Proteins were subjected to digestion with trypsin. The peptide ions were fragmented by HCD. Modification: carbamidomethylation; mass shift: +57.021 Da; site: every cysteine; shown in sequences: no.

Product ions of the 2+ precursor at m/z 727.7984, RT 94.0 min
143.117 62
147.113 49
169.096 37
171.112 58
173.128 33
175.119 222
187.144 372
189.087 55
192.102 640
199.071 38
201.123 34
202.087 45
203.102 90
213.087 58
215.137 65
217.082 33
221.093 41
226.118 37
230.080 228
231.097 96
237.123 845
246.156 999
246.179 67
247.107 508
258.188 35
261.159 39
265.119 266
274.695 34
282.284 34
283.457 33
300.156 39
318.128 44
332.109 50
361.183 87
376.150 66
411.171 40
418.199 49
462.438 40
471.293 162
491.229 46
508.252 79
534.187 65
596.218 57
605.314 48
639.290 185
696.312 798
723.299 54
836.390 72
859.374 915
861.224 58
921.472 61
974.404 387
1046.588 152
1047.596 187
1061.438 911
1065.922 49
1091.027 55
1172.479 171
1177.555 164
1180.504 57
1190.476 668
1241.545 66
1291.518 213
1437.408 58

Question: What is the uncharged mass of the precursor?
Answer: A neutral mass of 1453.582 Da follows from (m/z − 1.00728) × 2.

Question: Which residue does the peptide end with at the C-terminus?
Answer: That is arginine (R).

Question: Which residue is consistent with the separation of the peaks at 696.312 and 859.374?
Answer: Subtraction gives 163.062, which matches the residue mass of tyrosine (Y) (163.063).

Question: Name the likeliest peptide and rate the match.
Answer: YTESDYGMFDAR (prob. 0.99)

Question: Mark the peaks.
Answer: 175.119 (y1+), 246.156 (y2+), 361.183 (y3+), 508.252 (y4+), 639.290 (y5+), 696.312 (y6+), 859.374 (y7+), 974.404 (y8+), 1061.438 (y9+), 1190.476 (y10+), 1291.518 (y11+), 265.119 (b2+), 596.218 (b5+), 491.229 (y4-NH3+), 1172.479 (y10-H2O+), 247.107 (b2-H2O+), 376.150 (b3-H2O+), 237.123 (a2+), 189.087 (internal ES-CO), 199.071 (internal ES-H2O), 203.102 (internal TE-CO), 213.087 (internal TE-H2O), 217.082 (internal ES), 221.093 (internal YG), 231.097 (internal TE), 318.128 (internal TES), 332.109 (internal ESD)

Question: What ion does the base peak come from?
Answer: You are looking at y2+ at m/z 246.156, which corresponds to the last 2 residues (AR), charge 1+.

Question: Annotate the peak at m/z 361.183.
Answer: For m/z 361.183, the assignment is y3+: the last 3 residues (DAR), charge 1+.

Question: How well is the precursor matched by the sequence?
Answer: Error +0.2 ppm vs. calculated m/z 727.7983.

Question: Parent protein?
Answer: Uncharacterized protein (B9G79_11535, A0A1Z3N9L0, Bdellovibrio bacteriovorus), residues 597 to 608.